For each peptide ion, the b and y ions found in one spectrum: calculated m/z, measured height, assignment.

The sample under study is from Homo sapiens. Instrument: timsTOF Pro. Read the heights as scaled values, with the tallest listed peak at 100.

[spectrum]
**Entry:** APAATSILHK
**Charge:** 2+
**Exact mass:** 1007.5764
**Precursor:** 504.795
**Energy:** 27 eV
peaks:
> (240.134 44) [b3]
> (597.372 31) [y5]
> (698.420 17) [y6]
> (769.457 24) [y7]
> (840.494 100) [y8]
> (937.547 23) [y9]

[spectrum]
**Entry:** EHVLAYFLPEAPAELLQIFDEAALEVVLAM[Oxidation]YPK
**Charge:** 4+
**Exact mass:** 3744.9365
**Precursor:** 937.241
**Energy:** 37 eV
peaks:
> (430.719 100) [b7++]
> (487.261 68) [b8++]
> (550.298 44) [b5]
> (554.264 42) [y4]
> (600.308 59) [b10++]
> (625.301 80) [y5]
> (713.362 92) [b6]
> (738.385 83) [y6]
> (784.393 7) [b14++]
> (837.454 62) [y7]
> (860.430 59) [b7]
> (897.477 55) [b16++]
> (936.522 28) [y8]
> (961.507 41) [b17++]
> (973.514 39) [b8]
> (1065.565 49) [y9]
> (1270.647 42) [b11]

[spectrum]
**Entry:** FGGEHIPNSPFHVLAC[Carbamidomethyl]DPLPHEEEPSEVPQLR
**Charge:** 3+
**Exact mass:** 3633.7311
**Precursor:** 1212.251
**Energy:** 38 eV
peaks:
> (513.314 100) [y4]
> (528.220 54) [b5]
> (612.383 54) [y5]
> (641.304 17) [b6]
> (878.947 65) [y15++]
> (925.510 63) [y8]

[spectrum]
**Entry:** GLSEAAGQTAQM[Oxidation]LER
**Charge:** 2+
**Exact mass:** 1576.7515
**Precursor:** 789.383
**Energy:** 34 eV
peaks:
> (387.187 75) [b4]
> (417.246 89) [y3]
> (529.262 100) [b6]
> (692.340 55) [y5]
> (714.342 54) [b8]
> (763.377 93) [y6]
> (864.424 29) [y7]
> (1049.504 24) [y9]
> (1120.542 64) [y10]
> (1191.579 72) [y11]

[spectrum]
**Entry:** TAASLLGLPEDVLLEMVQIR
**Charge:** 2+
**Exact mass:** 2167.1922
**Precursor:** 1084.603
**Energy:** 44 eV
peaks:
> (444.245 100) [b5]
> (557.329 77) [b6]
> (614.351 34) [b7]
> (727.435 58) [b8]
> (775.413 54) [y6]

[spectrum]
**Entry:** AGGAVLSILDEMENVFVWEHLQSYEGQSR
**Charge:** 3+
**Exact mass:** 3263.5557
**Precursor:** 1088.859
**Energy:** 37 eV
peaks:
> (257.124 59) [b4]
> (356.193 64) [b5]
> (469.277 49) [b6]
> (556.309 76) [b7]
> (669.393 100) [b8]
> (760.350 49) [y12++]
> (782.477 60) [b9]
> (809.884 81) [y13++]
> (883.418 30) [y14++]
> (954.428 51) [y8]
> (1026.547 15) [b11]
> (1099.533 70) [b20++]
> (1242.050 43) [y20++]
> (1298.592 42) [y21++]
> (1355.134 66) [y22++]
> (1398.650 76) [y23++]
> (1455.192 44) [y24++]

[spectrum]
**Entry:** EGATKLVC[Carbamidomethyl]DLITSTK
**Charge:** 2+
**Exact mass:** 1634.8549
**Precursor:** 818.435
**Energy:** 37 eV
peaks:
> (248.160 100) [y2]
> (258.108 83) [b3]
> (436.240 92) [y4]
> (487.251 74) [b5]
> (1149.618 59) [y10]

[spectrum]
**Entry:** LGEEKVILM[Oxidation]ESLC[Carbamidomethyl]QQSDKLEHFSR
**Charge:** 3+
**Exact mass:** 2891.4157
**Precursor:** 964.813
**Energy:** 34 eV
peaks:
> (515.286 86) [b9++]
> (579.807 74) [b10++]
> (675.321 81) [y5]
> (759.881 67) [b13++]
> (788.405 37) [y6]
> (867.915 72) [y14++]
> (932.436 100) [y15++]
> (1031.527 16) [y8]
> (1053.016 68) [b18++]
> (1109.558 42) [b19++]
> (1174.080 77) [b20++]
> (1374.676 40) [y11]

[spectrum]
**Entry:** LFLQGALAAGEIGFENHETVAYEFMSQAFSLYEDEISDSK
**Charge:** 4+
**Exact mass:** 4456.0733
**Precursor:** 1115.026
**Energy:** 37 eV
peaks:
> (234.145 85) [y2]
> (436.204 46) [y4]
> (502.302 62) [b4]
> (543.235 51) [y9++]
> (549.288 100) [y5]
> (559.324 71) [b5]
> (630.361 49) [b6]
> (678.330 52) [y6]
> (716.828 73) [y12++]
> (743.445 50) [b7]
> (793.357 87) [y7]
> (814.482 35) [b8]
> (816.375 58) [y14++]
> (859.891 43) [y15++]
> (885.519 33) [b9]
> (922.400 74) [y8]
> (942.541 15) [b10]
> (1000.000 40) [b19++]
> (1071.583 24) [b11]
> (1085.052 72) [b21++]
> (1085.463 32) [y9]
> (1184.667 39) [b12]
> (1231.105 20) [b23++]
> (1285.579 46) [y11]
> (1304.640 34) [b24++]
> (1370.160 27) [b25++]
> (1432.648 57) [y12]
> (1503.685 29) [y13]

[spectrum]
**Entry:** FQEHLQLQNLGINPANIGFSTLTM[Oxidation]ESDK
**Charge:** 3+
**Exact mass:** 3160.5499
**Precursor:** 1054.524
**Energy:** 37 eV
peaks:
> (262.140 20) [y2]
> (349.172 55) [y3]
> (392.193 19) [b6++]
> (478.214 17) [y4]
> (512.764 18) [b8++]
> (514.234 27) [y9++]
> (542.236 16) [b4]
> (569.786 39) [b9++]
> (616.279 17) [y11++]
> (625.250 20) [y5]
> (626.328 36) [b10++]
> (654.838 44) [b11++]
> (655.320 10) [b5]
> (672.821 39) [y12++]
> (711.380 49) [b12++]
> (726.297 61) [y6]
> (729.843 34) [y13++]
> (768.402 32) [b13++]
> (783.378 16) [b6]
> (813.888 49) [y15++]
> (816.928 21) [b14++]
> (839.382 29) [y7]
> (852.447 25) [b15++]
> (870.909 52) [y16++]
> (896.462 100) [b7]
> (909.468 25) [b16++]
> (927.451 37) [y17++]
> (940.429 57) [y8]
> (955.962 42) [y18++]
> (966.010 43) [b17++]
> (994.521 20) [b18++]
> (1012.504 7) [y19++]
> (1024.521 7) [b8]
> (1027.461 12) [y9]
> (1068.055 21) [b19++]
> (1069.525 23) [y20++]
> (1111.571 15) [b20++]
> (1133.555 20) [y21++]
> (1138.564 7) [b9]
> (1174.530 36) [y10]
> (1218.637 7) [b22++]
> (1231.551 45) [y11]
> (1251.648 7) [b10]
> (1269.161 12) [b23++]
> (1308.670 18) [b11]
> (1310.668 3) [y24++]
> (1342.679 16) [b24++]
> (1344.635 20) [y12]
> (1407.200 28) [b25++]
> (1421.754 14) [b12]
> (1458.678 32) [y13]
> (1535.797 25) [b13]
> (1626.768 14) [y15]

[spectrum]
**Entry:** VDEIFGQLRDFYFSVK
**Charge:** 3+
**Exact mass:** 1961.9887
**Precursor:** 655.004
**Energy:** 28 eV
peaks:
> (215.103 20) [b2]
> (246.181 38) [y2]
> (344.145 27) [b3]
> (457.229 27) [b4]
> (604.298 21) [b5]
> (680.356 40) [y11++]
> (753.891 100) [y12++]
> (810.433 32) [y13++]
> (874.954 20) [y14++]
> (932.467 57) [y15++]

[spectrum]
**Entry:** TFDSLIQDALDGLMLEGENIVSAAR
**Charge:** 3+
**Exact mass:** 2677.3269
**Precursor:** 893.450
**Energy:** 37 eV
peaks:
> (503.294 33) [y5]
> (579.809 10) [y11++]
> (616.378 52) [y6]
> (677.350 60) [b6]
> (916.485 100) [y9]
> (1045.527 7) [y10]
> (1104.557 68) [b10]